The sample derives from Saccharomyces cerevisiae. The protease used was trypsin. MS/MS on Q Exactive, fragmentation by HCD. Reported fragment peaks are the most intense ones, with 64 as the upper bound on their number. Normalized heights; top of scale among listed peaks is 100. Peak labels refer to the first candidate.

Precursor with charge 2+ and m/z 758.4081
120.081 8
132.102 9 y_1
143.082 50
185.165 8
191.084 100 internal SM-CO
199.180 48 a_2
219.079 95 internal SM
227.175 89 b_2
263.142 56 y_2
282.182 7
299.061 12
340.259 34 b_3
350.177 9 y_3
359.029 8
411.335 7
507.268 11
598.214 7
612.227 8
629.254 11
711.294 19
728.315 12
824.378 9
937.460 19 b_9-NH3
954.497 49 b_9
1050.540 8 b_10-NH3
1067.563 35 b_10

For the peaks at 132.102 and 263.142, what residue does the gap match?
Observed difference: 131.040. Matching residue: methionine (M). Residue mass: 131.040.

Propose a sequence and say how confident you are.
LLIVDDNGNLVSML
Estimated probability: 99%
Not ruled out: none close